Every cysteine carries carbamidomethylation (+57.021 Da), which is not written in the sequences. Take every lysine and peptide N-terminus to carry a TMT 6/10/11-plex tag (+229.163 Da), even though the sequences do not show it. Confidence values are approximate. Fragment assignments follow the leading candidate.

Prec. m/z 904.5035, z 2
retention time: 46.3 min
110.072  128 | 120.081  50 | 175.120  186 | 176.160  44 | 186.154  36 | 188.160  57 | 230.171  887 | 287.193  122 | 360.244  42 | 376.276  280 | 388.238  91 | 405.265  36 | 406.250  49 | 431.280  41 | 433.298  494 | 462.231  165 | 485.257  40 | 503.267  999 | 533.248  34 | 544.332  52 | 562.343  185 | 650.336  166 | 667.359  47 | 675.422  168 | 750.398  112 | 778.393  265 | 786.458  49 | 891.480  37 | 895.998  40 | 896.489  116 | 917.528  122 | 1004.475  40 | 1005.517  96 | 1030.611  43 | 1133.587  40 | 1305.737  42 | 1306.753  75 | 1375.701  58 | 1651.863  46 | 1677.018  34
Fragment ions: 376.276 is y1, 433.298 is y2, 562.343 is y3, 675.422 is y4, 917.528 is y6, 1030.611 is y7, 1305.737 is y9, 287.193 is b1, 388.238 is b2, 503.267 is b3, 650.336 is b4, 778.393 is b5, 891.480 is b6, 1005.517 is b7, 1133.587 is b8, 1375.701 is b10, 544.332 is y3-H2O, 786.458 is y5-NH3, 485.257 is b3-H2O, 360.244 is a2, 750.398 is a5, 895.998 is parent-NH3 2+, 120.081 is imm. F, 230.171 is cleaved tag
Proposed sequence: GTDFQLNQLEGK, 0.99
Modified residues: only the fixed ones; Calculated mass: 1806.9882 Da; Explained intensity: 80%; Cleavages seen: 11 of 11; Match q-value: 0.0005; Observed mass: 1806.992 Da; Residues whose order the peaks leave open: none

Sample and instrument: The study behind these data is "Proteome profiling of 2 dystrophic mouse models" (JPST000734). Source organism: Mus musculus. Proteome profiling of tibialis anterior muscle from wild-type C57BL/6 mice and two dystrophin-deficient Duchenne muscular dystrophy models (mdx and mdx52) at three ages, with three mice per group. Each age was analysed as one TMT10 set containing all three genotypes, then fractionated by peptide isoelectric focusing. The sample: strain: C57BL/6 background; material: tibialis anterior muscle; health: mixed: healthy and Duchenne muscular dystrophy models; time: 80 weeks of age; multiplexed genotypes: wild type, mdx, mdx52 (3 mice each); fraction: IEF fraction 45. Protease: trypsin. Spectra were recorded on Q Exactive using HCD fragmentation.